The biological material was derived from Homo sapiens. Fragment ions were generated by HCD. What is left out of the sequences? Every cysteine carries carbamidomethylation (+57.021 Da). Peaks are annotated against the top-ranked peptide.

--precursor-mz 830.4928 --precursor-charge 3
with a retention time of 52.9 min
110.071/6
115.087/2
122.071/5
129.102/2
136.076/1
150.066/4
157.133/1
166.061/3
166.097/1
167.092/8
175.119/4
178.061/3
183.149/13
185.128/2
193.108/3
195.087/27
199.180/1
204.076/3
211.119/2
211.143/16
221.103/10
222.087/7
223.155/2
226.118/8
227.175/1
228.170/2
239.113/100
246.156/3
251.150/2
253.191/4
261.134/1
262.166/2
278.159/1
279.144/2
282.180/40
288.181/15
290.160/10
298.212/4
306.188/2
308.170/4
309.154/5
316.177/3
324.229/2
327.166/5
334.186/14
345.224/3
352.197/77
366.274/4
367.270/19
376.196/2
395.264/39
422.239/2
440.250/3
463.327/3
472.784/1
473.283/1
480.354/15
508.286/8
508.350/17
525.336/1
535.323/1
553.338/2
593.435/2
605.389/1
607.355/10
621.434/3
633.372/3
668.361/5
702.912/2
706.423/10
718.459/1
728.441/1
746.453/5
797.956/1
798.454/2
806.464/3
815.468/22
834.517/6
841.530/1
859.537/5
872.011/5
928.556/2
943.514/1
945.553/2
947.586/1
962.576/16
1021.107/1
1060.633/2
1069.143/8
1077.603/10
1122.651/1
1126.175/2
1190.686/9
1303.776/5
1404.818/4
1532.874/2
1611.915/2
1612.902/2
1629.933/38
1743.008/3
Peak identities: 962.58 -> y8, 1077.60 -> y9 +D, 1190.69 -> y10 +L, 1303.78 -> y11 +L, 1404.82 -> y12 +T, 702.91 -> y12++, 1532.87 -> y13 +Q, 1629.93 -> y14 +P, 815.47 -> y14++, 1743.01 -> y15 +L, 872.01 -> y15++, 928.56 -> y16++ +L, 1069.14 -> y19++ +PLA, 239.11 -> b2 +TH, 352.20 -> b3 +L, 633.37 -> b6 +PLA, 746.45 -> b7 +L, 859.54 -> b8 +L, 706.42 -> b13++, 945.55 -> y8-NH3, 473.28 -> y8-NH3++, 1611.92 -> y14-H2O, 1612.90 -> y14-NH3, 806.46 -> y14-H2O++, 1060.63 -> y19-NH3++, 221.10 -> b2-H2O, 334.19 -> b3-H2O, 728.44 -> b7-H2O, 841.53 -> b8-H2O, 211.12 -> a2, 157.13 -> internal LA-CO, 183.15 -> internal LP-CO, 185.13 -> internal LA, 199.18 -> internal LL-CO, 211.14 -> internal LP, 226.12 -> internal PQ, 227.18 -> internal LL, 228.17 -> internal KV, 282.18 -> internal PLA, 110.07 -> immonium H, 136.08 -> immonium Y
Putative peptide: THLPLALLPQTLLDQKVKVVYV with an M+1 precursor (0.90)
Calculated monoisotopic mass: 2487.4829 Da; Cleavages seen: 11 of 21; Precursor neutral mass: 2488.457 Da (M+1 peak)